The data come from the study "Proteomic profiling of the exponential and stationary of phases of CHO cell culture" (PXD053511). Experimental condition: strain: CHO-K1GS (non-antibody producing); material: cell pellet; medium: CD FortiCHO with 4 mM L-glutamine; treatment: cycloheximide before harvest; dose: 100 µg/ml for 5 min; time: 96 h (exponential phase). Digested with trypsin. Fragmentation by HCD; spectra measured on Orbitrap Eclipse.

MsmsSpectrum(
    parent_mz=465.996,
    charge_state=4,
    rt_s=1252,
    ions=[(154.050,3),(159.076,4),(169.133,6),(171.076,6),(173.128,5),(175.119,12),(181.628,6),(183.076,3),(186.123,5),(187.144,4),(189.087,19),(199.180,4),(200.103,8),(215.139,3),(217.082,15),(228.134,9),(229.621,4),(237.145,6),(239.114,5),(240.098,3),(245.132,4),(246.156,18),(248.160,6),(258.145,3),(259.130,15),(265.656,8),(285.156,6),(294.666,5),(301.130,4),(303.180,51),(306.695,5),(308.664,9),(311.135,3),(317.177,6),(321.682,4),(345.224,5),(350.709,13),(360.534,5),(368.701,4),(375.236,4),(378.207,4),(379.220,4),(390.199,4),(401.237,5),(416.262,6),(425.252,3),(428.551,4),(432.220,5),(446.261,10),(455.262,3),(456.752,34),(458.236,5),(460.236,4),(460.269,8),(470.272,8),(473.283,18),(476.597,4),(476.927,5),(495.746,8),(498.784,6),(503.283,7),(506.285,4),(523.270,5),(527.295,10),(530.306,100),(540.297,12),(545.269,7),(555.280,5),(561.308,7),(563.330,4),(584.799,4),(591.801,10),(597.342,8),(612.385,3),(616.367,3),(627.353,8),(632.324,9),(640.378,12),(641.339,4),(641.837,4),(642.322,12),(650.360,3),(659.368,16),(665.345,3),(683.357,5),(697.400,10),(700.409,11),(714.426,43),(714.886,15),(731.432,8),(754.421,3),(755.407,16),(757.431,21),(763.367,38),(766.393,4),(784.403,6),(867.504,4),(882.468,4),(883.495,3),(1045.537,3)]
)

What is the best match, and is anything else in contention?
SEAQQPVHTKPLSPDAR
Conf.: very high

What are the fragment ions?
175.119: y1
189.087: a2
217.082: b2
229.621: y4++
246.156: y2
378.207: y7++
458.236: y4
545.269: y5
561.308: y10++
650.360: y12-H2O++
659.368: y12++
714.886: y13-NH3++
755.407: y7
883.495: y8
Apparently also in the isolation window: LTHYHEGLPTTK, charge 3, m/z 466.25; its peaks: b2 215.139, y2 248.160, y4 446.261, y6 616.367, y8 882.468, y9 1045.537